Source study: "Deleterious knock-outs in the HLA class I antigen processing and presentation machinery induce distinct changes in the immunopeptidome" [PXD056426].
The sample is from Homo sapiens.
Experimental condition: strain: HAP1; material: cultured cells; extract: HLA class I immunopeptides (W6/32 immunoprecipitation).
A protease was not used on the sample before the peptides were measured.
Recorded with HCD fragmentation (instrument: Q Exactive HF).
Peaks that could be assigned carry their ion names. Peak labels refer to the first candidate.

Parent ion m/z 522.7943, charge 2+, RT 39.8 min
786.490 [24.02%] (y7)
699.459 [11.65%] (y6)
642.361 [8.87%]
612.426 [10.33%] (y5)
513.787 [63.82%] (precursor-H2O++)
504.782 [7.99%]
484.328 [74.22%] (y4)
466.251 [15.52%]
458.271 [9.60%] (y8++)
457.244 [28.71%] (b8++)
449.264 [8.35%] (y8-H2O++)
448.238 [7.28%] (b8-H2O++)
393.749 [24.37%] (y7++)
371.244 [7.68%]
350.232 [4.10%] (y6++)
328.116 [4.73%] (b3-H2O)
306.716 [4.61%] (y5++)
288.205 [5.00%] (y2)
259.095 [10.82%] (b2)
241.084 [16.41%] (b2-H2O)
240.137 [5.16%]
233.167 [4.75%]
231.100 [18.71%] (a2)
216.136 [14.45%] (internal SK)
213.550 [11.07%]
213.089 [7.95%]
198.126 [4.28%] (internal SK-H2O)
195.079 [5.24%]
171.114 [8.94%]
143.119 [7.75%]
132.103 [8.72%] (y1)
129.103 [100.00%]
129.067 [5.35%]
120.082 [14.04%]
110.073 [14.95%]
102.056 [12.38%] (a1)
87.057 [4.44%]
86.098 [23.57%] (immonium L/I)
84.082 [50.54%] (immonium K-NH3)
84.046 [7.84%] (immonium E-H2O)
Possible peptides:
1) EESSKPVRL (confidence 0.99)
PTMs: none; Elemental formula: C44H77N13O16; Error: +12.4 ppm; Explained intensity: 66%; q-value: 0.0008; From protein: General transcription factor IIF subunit 2 (GTF2F2, P13984); Residues: 133-141; Taxon: Homo sapiens; Observed mass: 1043.574 Da